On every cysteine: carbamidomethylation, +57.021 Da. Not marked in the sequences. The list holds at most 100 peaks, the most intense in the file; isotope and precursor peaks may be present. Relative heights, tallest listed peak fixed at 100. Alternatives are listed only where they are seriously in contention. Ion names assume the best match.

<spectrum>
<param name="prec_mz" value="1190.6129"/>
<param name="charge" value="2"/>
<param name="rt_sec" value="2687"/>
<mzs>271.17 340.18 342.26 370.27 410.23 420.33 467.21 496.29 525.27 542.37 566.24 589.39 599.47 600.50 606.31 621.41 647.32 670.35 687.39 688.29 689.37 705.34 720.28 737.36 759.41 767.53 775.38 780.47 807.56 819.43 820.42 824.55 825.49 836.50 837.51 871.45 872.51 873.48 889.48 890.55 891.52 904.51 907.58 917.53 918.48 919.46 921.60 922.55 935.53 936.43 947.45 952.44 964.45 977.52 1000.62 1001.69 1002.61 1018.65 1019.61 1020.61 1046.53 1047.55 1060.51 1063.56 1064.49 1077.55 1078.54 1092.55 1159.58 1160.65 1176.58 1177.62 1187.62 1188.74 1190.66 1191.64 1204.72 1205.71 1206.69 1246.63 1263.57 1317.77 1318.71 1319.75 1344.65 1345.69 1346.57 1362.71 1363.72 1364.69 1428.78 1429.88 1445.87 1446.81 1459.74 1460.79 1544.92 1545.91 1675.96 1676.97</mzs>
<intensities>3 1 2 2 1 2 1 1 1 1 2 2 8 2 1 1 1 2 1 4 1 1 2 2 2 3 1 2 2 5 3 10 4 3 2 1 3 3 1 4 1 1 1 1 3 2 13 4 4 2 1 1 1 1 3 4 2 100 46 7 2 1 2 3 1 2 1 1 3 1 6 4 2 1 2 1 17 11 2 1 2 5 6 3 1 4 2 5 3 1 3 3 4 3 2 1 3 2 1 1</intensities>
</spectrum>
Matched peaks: 599.47 -> y5, 767.53 -> y7, 824.55 -> y8, 921.60 -> y9, 1018.65 -> y10, 1204.72 -> y11, 1317.77 -> y12, 1445.87 -> y13, 1544.92 -> y14, 271.17 -> b3, 836.50 -> b8, 935.53 -> b9, 1063.56 -> b10, 1176.58 -> b11, 1362.71 -> b12, 1000.62 -> y10-H2O, 1001.69 -> y10-NH3, 1187.62 -> y11-NH3, 1428.78 -> y13-NH3, 688.29 -> b7-NH3, 819.43 -> b8-NH3, 918.48 -> b9-NH3, 1159.58 -> b11-NH3, 1345.69 -> b12-NH3, 600.50 -> y5 isotope, 689.37 -> b7-NH3 isotope, 820.42 -> b8-NH3 isotope, 825.49 -> y8 isotope, 919.46 -> b9-NH3 isotope, 922.55 -> y9 isotope, 936.43 -> b9 isotope, 1002.61 -> y10-NH3 isotope, 1019.61 -> y10 isotope, 1064.49 -> b10 isotope, 1160.65 -> b11-NH3 isotope, 1177.62 -> b11 isotope, 1188.74 -> y11-NH3 isotope, 1205.71 -> y11 isotope, 1346.57 -> b12-NH3 isotope, 1363.72 -> b12 isotope, 1446.81 -> y13 isotope, 1545.91 -> y14 isotope
Sequences that fit:
#1 VGNVGDYMVQLWPPGPAPNQIK (prob. 0.99)
PTMs: none; Molecular formula: C109H166N28O30S; Calculated monoisotopic mass: 2379.2045 Da; Error: +2.8 ppm; Intensity explained: 75%; Cleavages seen: 10 of 21; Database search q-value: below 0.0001; Residues whose order the peaks leave open: V1-N3, V4-M8, P16-A17, P18-K22

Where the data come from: The sample is from Nitrosopumilus maritimus SCM1. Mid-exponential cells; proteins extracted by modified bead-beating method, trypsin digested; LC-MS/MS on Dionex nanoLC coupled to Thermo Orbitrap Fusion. Conditions of this sample: strain: SCM1; material: whole cells; medium: trace metal clean medium with 1 mM ammonia. The enzyme used for digestion was trypsin. Mass spectrometer: Orbitrap Fusion. Fragments were measured at unit resolution, so match them within 0.5 m/z.